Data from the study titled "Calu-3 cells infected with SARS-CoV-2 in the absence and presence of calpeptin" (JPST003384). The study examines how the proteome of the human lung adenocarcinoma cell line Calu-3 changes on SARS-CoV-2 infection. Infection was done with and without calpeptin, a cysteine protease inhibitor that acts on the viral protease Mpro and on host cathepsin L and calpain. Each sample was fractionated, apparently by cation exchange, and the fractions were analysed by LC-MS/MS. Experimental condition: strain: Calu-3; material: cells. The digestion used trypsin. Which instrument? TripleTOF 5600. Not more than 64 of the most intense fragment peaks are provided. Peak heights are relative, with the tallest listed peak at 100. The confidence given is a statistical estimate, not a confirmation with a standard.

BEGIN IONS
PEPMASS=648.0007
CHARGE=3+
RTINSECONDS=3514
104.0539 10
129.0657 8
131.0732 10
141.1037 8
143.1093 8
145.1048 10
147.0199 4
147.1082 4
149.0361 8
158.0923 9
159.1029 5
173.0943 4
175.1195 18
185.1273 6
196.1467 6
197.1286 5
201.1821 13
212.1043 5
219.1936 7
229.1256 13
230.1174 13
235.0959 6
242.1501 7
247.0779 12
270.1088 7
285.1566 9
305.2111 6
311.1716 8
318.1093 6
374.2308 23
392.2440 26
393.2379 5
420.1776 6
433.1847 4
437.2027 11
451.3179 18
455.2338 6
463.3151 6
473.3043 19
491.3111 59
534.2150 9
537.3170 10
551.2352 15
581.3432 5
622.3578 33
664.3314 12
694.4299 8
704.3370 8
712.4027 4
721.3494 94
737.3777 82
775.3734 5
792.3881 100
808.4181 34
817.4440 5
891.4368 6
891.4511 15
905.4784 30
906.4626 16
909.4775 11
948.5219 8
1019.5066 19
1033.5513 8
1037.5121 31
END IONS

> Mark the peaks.
175.1195: y1 +R | 437.2027: y3 +C[Methylthio]L | 551.2352: y4 +N | 664.3314: y5 +L | 721.3494: y6 +G | 792.3881: y7 +A | 905.4784: y8 +I | 392.2440: b1 +[iTRAQ8plex]-S | 491.3111: b2 +V | 622.3578: b3 +M | 737.3777: b4 +D | 808.4181: b5 +A | 909.4775: b6 +T | 1037.5121: b7 +Q | 158.0923: y1-17 | 420.1776: y3-17 | 534.2150: y4-17 | 775.3734: y7-17 | 473.3043: b2-18 | 891.4511: b6-18 | 1019.5066: b7-18 | 463.3151: a2 | 129.0657: int AG | 173.0943: int AT | 185.1273: int IA | 242.1501: int QI | 285.1566: int GLN | 104.0539: imm(M) | 305.2111: intact tag

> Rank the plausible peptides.
- [iTRAQ8plex]-SVMDATQIAGLNC[Methylthio]LR [99%]

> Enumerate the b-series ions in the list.
b1, b2, b3, b4, b5, b6 and b7.

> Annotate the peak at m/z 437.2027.
m/z 437.2027 is labelled y3, which refers to the last 3 residues (CLR), charge 1+.

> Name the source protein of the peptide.
Heat shock 70 kDa protein 4 (HSPA4, P34932), residues 155 to 169.